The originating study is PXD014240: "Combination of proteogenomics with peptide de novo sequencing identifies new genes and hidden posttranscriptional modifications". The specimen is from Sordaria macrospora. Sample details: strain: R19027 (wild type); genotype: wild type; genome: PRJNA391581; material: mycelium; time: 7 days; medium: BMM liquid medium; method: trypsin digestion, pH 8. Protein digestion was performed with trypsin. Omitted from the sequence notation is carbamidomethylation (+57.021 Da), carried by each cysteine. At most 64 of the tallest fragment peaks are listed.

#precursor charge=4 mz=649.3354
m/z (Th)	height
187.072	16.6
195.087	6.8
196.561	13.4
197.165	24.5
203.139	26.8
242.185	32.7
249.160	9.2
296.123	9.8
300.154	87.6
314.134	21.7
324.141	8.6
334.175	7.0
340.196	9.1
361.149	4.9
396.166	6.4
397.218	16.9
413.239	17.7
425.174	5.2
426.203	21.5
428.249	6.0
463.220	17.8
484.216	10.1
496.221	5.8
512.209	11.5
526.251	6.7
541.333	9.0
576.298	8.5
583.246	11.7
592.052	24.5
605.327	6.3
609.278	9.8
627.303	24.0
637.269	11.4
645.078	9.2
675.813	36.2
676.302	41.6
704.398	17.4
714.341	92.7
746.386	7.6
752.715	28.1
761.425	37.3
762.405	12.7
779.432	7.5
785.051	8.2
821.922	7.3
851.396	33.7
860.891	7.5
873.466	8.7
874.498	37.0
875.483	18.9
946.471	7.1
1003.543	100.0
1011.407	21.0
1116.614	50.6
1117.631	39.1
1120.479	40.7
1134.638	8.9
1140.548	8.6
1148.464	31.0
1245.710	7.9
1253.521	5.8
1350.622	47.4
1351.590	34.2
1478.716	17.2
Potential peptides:
  KLGELYGLELKPSEWHSTEGHAL 0.99
Chemical formula: C118H180N30O36
Calculated mass: 2593.3177 Da
Precursor error: -2.0 ppm
Explained intensity: 63%
Cleavages seen: 16 of 22
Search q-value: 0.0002
Protein: Uncharacterized protein (SMACR_01839, A0A8S9A0M4)
Residues: 117-139
Protein's organism: Sordaria macrospora
Measured neutral mass: 2593.312 Da
Specificity: one end was not made by the enzyme
Residues the ladder does not order: K1-L2, G3-E4, P12-E14, T18-E19, A22-L23
Annotation: 187.072 -> internal GE, 195.087 -> internal GH, 203.139 -> y2, 242.185 -> b2, 296.123 -> internal PSE-H2O, 300.154 -> internal LGE, 314.134 -> internal PSE, 334.175 -> internal LYG, 340.196 -> y3, 397.218 -> y4, 413.239 -> internal LGEL, 425.174 -> internal TEGH, 426.203 -> y8²⁺, 428.249 -> b4, 463.220 -> internal GELY, 541.333 -> b5, 627.303 -> y6, 637.269 -> internal PSEWH, 645.078 -> precursor-NH3⁴⁺, 675.813 -> y12²⁺, 704.398 -> b6, 714.341 -> y7, 761.425 -> b7, 779.432 -> b14²⁺, 785.051 -> y21³⁺, 851.396 -> y8, 874.498 -> b8, 1003.543 -> b9, 1116.614 -> b10, 1350.622 -> y12, 1478.716 -> y13